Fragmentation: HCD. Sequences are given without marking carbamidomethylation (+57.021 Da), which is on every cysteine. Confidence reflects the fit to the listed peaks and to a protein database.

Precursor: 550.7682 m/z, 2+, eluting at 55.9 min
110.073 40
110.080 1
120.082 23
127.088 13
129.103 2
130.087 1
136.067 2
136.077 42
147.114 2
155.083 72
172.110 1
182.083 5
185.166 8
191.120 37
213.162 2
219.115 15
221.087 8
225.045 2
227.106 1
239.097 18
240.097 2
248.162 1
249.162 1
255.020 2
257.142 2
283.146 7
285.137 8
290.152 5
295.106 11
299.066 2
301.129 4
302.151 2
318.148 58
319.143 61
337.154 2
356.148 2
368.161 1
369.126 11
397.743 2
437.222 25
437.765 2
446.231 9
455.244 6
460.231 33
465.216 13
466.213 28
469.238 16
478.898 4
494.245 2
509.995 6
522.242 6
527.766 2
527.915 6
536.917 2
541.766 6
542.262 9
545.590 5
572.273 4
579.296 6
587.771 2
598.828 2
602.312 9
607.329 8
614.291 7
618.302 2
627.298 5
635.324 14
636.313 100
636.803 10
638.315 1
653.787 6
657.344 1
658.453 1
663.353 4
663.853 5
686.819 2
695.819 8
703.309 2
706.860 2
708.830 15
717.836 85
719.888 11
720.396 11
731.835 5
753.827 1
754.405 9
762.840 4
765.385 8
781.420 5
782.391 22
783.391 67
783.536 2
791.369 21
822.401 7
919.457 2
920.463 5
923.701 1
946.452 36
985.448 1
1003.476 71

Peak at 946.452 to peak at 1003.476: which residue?
Delta = 57.024; match: glycine (G) (residue mass 57.021).

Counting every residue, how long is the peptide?
The peptide has 9 residues.

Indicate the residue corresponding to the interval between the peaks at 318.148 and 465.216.
The peaks are 147.068 apart, matching phenylalanine (F) with residue mass 147.068.

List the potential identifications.
PGYFGLFHY - secure, 99%

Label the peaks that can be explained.
immonium H (110.073), immonium F (120.082), a2 (127.088), immonium Y (136.077), b2 (155.083), y1 (182.083), internal FH-CO (257.142), internal FH (285.137), y4++ (290.152), b3 (318.148), y2 (319.143), internal GYF (368.161), a4 (437.222), internal GLFH (455.244), b8++ (460.231), b4 (465.216), y3 (466.213), a5 (494.245), b5 (522.242), prec-H2O++ (541.766), prec-H2O++ isotope (542.262), y4 (579.296), a6 (607.329), b6 (635.324), y5 (636.313), b7 (782.391), y6 (783.391), b8 (919.457), y7 (946.452), y8 (1003.476)

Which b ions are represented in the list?
b2, b3, b4, b5, b6, b7 and b8.

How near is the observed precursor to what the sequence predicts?
With a calculated m/z of 550.7636, the error comes to +8.3 ppm.